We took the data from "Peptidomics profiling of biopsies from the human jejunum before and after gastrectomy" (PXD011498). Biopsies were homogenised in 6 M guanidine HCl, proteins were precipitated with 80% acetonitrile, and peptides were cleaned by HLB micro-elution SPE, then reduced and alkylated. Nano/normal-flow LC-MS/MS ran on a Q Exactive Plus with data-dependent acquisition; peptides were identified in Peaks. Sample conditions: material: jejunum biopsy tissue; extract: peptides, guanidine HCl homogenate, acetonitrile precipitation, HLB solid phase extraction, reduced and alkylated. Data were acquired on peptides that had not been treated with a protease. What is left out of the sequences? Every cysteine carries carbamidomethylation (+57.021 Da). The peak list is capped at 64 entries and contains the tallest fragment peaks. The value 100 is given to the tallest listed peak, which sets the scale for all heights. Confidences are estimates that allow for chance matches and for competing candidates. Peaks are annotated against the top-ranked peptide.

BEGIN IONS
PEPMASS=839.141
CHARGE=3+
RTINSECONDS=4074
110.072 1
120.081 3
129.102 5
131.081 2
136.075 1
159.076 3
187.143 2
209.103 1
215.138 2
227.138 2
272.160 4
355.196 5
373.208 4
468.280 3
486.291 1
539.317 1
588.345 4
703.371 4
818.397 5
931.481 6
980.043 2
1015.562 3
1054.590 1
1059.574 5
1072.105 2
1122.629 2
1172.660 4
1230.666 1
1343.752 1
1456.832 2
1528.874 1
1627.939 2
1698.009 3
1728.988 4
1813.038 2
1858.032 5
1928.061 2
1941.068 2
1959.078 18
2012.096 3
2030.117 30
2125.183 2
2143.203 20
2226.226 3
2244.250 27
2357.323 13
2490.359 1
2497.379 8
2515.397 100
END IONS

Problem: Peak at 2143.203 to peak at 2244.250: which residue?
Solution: The peaks are 101.047 apart, matching threonine (T) with residue mass 101.048.

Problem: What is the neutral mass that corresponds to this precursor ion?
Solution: Neutral mass = 3 × (m/z − 1.00728) = 2514.401 Da.

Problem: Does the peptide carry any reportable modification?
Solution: The answer is no.

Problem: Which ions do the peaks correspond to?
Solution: 2515.397 parent, 2030.117 y18, 2244.250 y20, 2143.203 y19, 1959.078 y17, 2357.323 y21, 931.481 y8, 818.397 y7, 1858.032 y16, 355.196 b4-H2O, 1059.574 y9, 373.208 b4, 1728.988 y15, 588.345 y5, 272.160 b3, 1172.660 y10, 703.371 y6, 2012.096 y18-H2O, 159.076 b2, 1015.562 y18^2, 2226.226 y20-H2O, 1698.009 b16, 468.280 b5-H2O, 2125.183 y19-H2O, 215.138 internal LT, 1072.105 y19^2, 1122.629 y20^2, 1941.068 y17-H2O, 1928.061 b18, 131.081 a2, 1456.832 b14, 187.143 internal LT-CO, 980.043 y17^2, 1813.038 b17, 1627.939 y14, 1230.666 b12, 1343.752 b13, 1528.874 y13, 539.317 b6-H2O, 486.291 b5, 1054.590 b20-H2O^2

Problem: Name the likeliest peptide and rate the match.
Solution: SALTLATETVRSILKIDDVVNTR [0.99]

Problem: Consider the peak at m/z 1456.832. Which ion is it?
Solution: Ion b14 is the peak at m/z 1456.832: the first 14 residues (SALTLATETVRSIL), charge 1+.

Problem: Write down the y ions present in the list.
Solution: y5, y6, y7, y8, y9, y10, y13, y14, y15, y16, y17, y18, y19, y20 and y21.

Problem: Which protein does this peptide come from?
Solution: T-complex protein 1 subunit delta (CCT4, P50991), residues 517 to 539.